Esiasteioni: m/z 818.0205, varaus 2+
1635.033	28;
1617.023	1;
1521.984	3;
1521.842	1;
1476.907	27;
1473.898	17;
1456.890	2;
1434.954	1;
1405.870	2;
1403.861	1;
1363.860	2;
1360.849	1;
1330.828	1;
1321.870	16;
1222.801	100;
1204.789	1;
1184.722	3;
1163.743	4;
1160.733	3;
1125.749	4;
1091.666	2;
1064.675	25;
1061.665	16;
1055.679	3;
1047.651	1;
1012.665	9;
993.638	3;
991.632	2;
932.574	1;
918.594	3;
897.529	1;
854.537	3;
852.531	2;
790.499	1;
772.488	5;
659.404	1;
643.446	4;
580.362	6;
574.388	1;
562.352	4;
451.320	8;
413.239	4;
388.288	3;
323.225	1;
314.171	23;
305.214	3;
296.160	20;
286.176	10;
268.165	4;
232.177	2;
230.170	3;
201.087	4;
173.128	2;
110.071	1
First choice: [+42.0106]-ASIVPLK[+304.2071]EK[+304.2071], probability 99%
Modifications: acetylation on the N-terminus, a TMTpro tag on K7 and a TMTpro tag on K9; Monoisotopic mass: 1634.0264 Da; Error: +0.0 ppm; Share of listed intensity explained: 65%
Peak identities:
  201.087 b2
  286.176 a3
  296.160 b3-H2O
  305.214 whole tag
  314.171 b3
  413.239 b4
  451.320 y1
  562.352 y2-H2O
  580.362 y2
  643.446 PLK[+304.2071] internal
  772.488 PLK[+304.2071]E internal
  1012.665 y3
  1055.679 b7
  1125.749 y4
  1184.722 b8
  1204.789 y5-H2O
  1222.801 y5
  1321.870 y6
  1434.954 y7
  1521.984 y8
  1635.033 prec

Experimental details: Sample from Rattus norvegicus. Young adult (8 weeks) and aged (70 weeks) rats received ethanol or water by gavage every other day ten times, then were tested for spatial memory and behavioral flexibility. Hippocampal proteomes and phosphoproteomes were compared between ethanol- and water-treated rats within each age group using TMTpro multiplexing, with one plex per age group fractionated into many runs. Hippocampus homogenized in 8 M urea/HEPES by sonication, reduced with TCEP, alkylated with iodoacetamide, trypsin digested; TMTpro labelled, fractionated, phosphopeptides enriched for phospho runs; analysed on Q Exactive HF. Conditions of this sample: material: hippocampus; time: aged (70 weeks old at start); tmt mix: ethanol gavage and water gavage rats; fraction: 10. Digestion was done with trypsin. For these measurements the instrument was Q Exactive HF.